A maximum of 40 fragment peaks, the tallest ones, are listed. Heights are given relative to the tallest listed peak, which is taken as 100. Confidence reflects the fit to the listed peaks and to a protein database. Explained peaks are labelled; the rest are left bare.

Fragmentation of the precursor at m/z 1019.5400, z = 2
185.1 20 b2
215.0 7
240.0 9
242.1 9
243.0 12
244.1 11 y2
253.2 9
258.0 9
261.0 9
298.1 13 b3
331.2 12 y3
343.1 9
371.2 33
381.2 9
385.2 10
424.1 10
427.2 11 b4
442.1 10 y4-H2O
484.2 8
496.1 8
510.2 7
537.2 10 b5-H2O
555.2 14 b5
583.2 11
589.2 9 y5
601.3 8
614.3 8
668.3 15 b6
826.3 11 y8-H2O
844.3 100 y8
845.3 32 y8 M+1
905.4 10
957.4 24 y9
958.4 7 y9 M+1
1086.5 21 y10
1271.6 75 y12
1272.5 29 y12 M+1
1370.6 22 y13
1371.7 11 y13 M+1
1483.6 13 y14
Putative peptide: AILEQLVGQELPSAEESPK (high, 99%)
Modifications: none
Formula: C89H148N22O32
Theoretical neutral mass: 2037.0630 Da
Explained intensity: 71%
Bonds covered: 12 of 18
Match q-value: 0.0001

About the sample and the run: Protease: trypsin. Frag. method: HCD. Fragments were measured at unit resolution, so match them within 0.5 m/z.